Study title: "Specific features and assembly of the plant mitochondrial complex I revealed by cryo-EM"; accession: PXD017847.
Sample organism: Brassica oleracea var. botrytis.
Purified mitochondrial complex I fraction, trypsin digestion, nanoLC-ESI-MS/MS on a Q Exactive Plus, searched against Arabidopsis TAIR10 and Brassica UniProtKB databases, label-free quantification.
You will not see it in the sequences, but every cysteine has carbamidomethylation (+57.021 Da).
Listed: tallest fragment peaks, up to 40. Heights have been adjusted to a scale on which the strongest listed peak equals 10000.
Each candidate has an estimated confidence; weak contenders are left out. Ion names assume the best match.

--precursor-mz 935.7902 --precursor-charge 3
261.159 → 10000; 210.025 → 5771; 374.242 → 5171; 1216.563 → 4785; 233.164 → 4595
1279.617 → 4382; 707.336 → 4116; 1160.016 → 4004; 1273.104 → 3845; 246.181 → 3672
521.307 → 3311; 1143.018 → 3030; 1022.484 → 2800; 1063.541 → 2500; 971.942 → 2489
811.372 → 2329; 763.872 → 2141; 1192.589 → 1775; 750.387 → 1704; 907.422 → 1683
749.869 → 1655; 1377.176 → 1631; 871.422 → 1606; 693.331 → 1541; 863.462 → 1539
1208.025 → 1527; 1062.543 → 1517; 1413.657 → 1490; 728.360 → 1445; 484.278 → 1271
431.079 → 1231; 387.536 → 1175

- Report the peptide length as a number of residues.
  24 amino acid residues.

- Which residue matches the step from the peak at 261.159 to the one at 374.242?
  The distance between the peaks is 113.083, which fits the residue mass of leucine or isoleucine (L/I), 113.084.

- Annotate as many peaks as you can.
  y2 at 246.181 | y4 at 521.307 | y6 at 750.387 | y7 at 863.462 | y9 at 1063.541 | y10 at 1192.589 | y11 at 1279.617 | y18²⁺ at 1022.484 | y20²⁺ at 1160.016 | y21³⁺ at 811.372 | y22²⁺ at 1273.104 | b2 at 261.159 | b3 at 374.242 | b12 at 1413.657 | b12²⁺ at 707.336 | b13²⁺ at 763.872 | b16²⁺ at 907.422 | b17²⁺ at 971.942 | b20²⁺ at 1143.018 | b21²⁺ at 1216.563 | a2 at 233.164

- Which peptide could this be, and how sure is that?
  * IFILCDHDRDGALSEAELNDFQVK - 99%